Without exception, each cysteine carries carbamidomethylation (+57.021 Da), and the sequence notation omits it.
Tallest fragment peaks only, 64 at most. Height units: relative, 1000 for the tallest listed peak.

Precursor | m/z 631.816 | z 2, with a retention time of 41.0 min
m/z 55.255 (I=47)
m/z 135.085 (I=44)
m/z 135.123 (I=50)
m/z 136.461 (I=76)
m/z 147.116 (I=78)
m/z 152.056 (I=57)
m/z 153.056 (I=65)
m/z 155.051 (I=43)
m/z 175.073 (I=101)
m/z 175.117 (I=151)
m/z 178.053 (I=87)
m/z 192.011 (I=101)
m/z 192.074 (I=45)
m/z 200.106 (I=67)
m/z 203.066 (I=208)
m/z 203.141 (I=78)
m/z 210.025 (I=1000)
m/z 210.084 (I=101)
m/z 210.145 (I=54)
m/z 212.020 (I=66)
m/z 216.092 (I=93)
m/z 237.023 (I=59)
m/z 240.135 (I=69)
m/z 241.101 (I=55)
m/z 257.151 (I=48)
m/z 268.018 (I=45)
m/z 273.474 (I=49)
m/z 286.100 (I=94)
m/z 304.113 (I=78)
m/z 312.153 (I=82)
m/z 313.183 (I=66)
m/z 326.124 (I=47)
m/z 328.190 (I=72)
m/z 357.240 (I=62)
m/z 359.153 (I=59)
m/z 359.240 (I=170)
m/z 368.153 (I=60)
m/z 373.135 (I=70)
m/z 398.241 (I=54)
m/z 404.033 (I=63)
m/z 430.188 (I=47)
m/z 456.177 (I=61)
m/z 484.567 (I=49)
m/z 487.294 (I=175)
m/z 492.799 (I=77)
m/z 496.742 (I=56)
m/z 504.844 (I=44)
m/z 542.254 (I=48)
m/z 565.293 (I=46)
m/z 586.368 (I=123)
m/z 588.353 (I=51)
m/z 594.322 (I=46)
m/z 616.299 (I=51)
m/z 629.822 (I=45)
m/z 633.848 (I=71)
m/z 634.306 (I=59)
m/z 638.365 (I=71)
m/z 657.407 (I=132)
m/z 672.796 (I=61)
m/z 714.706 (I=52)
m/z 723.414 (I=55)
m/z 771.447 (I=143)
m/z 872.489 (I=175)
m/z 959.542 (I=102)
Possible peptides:
1) SDTSTNAVQALR	near certain, 99%
Modifications: none
Formula: C50H87N17O21
Bonds covered: 9 of 11
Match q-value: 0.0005
Source protein: Uncharacterized protein (CHLRE_17g718650v5, A0A2K3CQ53)
Species: Chlamydomonas reinhardtii
Assigned peaks: 175.073 a2, 175.117 y1, 203.066 b2, 286.100 b3-H2O, 304.113 b3, 359.240 y3, 373.135 b4-H2O, 487.294 y4, 586.368 y5, 657.407 y6, 771.447 y7, 872.489 y8, 959.542 y9

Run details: Species of origin: Chlamydomonas reinhardtii. Sample details: strain: CC-503 cw92 mt+; material: cells; extract: nuclear proteins; medium: TAP medium; time: 24 h. The protein sample was treated with trypsin for digestion. For these measurements the instrument was maXis.